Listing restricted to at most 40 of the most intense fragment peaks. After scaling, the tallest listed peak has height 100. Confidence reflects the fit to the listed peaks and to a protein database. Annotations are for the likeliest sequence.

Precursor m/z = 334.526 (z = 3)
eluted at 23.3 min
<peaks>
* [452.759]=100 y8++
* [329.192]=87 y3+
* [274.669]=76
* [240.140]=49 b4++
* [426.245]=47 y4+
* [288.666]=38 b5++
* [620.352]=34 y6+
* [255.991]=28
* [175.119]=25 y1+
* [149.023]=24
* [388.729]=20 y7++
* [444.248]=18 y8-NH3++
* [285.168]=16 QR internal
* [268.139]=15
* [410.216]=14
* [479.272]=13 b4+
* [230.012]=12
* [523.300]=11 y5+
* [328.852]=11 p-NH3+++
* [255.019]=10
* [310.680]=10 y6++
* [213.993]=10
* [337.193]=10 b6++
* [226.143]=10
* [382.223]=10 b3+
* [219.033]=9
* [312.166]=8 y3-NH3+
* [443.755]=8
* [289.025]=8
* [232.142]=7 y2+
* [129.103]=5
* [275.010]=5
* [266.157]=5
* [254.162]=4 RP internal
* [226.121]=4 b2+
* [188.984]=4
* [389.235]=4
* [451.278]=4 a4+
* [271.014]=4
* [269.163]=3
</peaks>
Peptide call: PQRPPPPGR
Chance of being right: 99%
Runners-up: nothing close
PTMs: none
Chemical formula: C44H72N16O11
Bonds covered: 8 of 8
Protein: Basic salivary proline-rich protein 3 (PRB3, Q04118)
Residues: 299-307
Species: Homo sapiens
Observed mass: 1000.556 Da
Stretches of unproven order: none

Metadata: The analysed material came from Homo sapiens. Digestion protease: trypsin. Tandem mass spectra were obtained by HCD.